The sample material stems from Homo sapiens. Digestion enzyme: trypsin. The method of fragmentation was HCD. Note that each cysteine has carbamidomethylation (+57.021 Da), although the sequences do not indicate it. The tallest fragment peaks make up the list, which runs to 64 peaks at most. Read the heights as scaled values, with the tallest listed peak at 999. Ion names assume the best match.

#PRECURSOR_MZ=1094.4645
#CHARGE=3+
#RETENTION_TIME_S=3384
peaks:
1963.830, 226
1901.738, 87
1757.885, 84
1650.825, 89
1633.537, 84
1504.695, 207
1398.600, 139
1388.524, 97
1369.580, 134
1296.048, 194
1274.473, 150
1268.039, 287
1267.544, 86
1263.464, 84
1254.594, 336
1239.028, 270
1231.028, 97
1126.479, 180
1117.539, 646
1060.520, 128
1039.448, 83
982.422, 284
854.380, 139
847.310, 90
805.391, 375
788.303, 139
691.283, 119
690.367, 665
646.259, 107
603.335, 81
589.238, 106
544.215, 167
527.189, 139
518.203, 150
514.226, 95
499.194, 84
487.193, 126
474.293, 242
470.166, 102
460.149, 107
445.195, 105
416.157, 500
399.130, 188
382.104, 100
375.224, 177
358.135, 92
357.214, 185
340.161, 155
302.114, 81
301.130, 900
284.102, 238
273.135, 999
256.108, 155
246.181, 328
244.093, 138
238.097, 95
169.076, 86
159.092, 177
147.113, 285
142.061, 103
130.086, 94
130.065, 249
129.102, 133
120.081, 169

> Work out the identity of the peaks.
120.081 [immonium F], 129.102 [y1-H2O], 130.086 [y1-NH3], 147.113 [y1], 159.092 [immonium W], 244.093 [internal-DAG], 246.181 [y2], 273.135 [a2], 284.102 [b2-NH3], 301.130 [b2], 302.114 [internal-WD], 357.214 [y3-H2O], 375.224 [y3], 399.130 [b3-NH3], 416.157 [b3], 445.195 [internal-SEVE], 460.149 [internal-PCSD], 470.166 [b4-NH3], 474.293 [y4], 487.193 [b4], 514.226 [internal-PGASSN], 527.189 [b5-NH3], 544.215 [b5], 603.335 [y5], 690.367 [y6], 691.283 [b6], 788.303 [b8-NH3], 805.391 [y7], 982.422 [y18(2+)], 1039.448 [y19(2+)], 1060.520 [y10], 1117.539 [y11], 1126.479 [y21(2+)], 1239.028 [y24(2+)], 1254.594 [y12], 1267.544 [y25(2+)], 1296.048 [y26(2+)], 1369.580 [y27(2+)], 1504.695 [y14], 1963.830 [y18]

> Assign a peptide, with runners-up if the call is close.
NWDAGFGGPGASSNPCSDSYHGPSAN(deam)SEVEVK
Probability: 99%

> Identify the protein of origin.
Carboxypeptidase A2 (CPA2, P48052), residues 256 to 287.

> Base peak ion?
m/z 273.135: a2, the first 2 residues (NW), charge 1+, minus CO.

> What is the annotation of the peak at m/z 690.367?
The annotation at m/z 690.367 is y6, which stands for the last 6 residues (SEVEVK), charge 1+.

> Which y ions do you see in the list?
y1, y2, y3, y4, y5, y6, y7, y10, y11, y12, y14, y18, y19, y21, y24, y25, y26 and y27.